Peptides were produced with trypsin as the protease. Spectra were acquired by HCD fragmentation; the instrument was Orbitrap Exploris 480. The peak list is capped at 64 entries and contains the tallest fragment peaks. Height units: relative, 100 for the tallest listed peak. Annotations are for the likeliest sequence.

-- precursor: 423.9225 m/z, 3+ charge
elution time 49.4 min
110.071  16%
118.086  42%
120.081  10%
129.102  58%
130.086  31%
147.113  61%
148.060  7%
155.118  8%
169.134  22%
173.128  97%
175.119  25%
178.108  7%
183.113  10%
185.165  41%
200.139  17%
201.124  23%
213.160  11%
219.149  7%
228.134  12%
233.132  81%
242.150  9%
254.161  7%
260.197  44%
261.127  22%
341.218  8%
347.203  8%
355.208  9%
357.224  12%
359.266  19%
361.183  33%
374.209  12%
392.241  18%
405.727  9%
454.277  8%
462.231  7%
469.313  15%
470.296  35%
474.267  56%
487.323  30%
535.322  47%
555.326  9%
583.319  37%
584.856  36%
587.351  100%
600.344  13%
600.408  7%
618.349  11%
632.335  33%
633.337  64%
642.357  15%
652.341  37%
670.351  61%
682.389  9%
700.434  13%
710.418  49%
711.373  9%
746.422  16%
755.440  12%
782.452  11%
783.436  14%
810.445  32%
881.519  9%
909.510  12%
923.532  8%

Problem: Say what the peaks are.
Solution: 147.113 (y1 +K) | 260.197 (y2 +L) | 359.266 (y3 +V) | 487.323 (y4 +Q) | 600.408 (y5 +I) | 535.322 (y9++) | 584.856 (y10++ +V) | 201.124 (b2 +TV) | 357.224 (b3 +R) | 454.277 (b4 +P) | 583.319 (b5 +E) | 670.351 (b6 +S) | 783.436 (b7 +I) | 129.102 (y1-H2O) | 130.086 (y1-NH3) | 469.313 (y4-H2O) | 470.296 (y4-NH3) | 183.113 (b2-H2O) | 652.341 (b6-H2O) | 173.128 (a2) | 555.326 (a5) | 642.357 (a6) | 755.440 (a7) | 341.218 (IQV internal)

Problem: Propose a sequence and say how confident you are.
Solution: TVRPESIQVLK
Match probability: 99%
Likely co-fragmented peptide: M[+15.9949]IIIGER [z=2] - 175.119 (y1) | 261.127 (b2) | 361.183 (y3) | 374.209 (b3) | 474.267 (y4) | 587.351 (y5) | 700.434 (y6)